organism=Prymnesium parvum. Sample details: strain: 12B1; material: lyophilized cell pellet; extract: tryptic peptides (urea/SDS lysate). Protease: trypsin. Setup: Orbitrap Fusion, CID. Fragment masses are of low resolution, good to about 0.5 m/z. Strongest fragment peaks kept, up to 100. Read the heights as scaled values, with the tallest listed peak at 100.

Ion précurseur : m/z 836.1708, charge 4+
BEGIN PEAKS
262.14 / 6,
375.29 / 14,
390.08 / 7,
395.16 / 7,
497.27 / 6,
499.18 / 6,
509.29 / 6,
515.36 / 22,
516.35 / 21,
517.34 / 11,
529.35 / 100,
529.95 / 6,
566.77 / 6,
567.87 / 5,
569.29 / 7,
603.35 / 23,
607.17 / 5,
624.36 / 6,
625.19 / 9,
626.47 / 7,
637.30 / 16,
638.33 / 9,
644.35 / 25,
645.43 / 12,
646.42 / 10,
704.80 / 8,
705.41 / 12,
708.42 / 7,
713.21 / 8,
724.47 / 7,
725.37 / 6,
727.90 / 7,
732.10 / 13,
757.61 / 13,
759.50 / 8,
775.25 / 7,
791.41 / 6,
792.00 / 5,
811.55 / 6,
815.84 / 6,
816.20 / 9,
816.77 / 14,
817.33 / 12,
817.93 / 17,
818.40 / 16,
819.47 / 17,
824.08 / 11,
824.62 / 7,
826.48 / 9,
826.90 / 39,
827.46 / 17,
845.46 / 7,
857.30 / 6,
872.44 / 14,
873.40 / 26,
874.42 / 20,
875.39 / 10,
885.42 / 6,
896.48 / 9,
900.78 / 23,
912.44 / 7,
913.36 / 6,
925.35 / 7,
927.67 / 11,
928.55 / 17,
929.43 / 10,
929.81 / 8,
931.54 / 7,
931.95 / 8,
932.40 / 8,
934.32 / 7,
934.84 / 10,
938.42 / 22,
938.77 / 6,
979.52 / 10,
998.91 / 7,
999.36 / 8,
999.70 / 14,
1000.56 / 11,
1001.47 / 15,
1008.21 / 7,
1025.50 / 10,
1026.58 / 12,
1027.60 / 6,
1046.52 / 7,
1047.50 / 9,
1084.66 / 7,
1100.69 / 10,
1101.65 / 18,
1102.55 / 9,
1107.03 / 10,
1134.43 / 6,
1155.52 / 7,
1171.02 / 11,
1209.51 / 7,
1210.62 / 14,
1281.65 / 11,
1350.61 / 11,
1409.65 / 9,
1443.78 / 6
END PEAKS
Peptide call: ALDAPNVGKDAVVLVHPTC(cam)GPTQEDDIPGTVR
Confidence in the match: strong
Modifications: carbamidomethylation on C19 | Formula: C143H233N41O49S | Mass error: -5.4 ppm | Share of listed intensity explained: 19% | Source protein: sulfate adenylyltransferase (AB1Y20_018687, A0AB34JS56) | Position in protein: 228-259 | Taxon: Prymnesium parvum | Residues the ladder does not order: A1-V13, L14-V15, H16-C19, P21-T22, P28-G29, T30-R32
Ion assignments:
375.29 y3+
529.35 y5+
624.36 y6-H2O+
732.10 b15++
872.44 y8+
979.52 b19++
1001.47 y9+
1008.21 b20++
1046.52 y19++
1107.03 b22++
1171.02 b23++
1350.61 b26++